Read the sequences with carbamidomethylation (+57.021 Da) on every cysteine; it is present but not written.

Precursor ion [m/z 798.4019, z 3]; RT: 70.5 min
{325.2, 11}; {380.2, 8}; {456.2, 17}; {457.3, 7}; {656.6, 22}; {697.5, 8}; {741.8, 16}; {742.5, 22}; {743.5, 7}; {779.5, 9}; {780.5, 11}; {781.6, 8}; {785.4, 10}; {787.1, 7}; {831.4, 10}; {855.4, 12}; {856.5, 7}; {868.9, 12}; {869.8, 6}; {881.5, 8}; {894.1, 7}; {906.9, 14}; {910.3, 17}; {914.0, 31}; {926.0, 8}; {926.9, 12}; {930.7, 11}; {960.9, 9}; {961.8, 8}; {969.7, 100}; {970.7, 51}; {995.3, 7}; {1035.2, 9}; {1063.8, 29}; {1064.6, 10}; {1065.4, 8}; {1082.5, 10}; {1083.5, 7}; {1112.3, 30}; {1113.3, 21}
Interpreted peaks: {"742.5": "y6", "855.4": "y7", "656.6": "y11^2", "969.7": "y17^2", "1035.2": "y18^2", "1063.8": "y19^2", "1112.3": "y20^2", "741.8": "y20^3", "325.2": "b3", "456.2": "b4", "1082.5": "b10", "457.3": "b4 13C", "743.5": "y6 13C", "856.5": "y7 13C", "1083.5": "b10 13C"}
Proposed sequence: K(+42.01)PGMPNVSNDLSQKLYATMEK - 0.85
Modifications: acetylation on K1
Calculated monoisotopic mass: 2392.1767 Da
Precursor error: +3.0 ppm
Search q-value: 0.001
Organism: Homo sapiens
Observed mass: 2392.184 Da
Residues the ladder does not order: P5-D10, L11-K14, Y16-K21

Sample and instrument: The digestion used trypsin. Instrument: LTQ Orbitrap Elite; fragmentation: CID. MS2 resolution: low (0.5 m/z tolerance).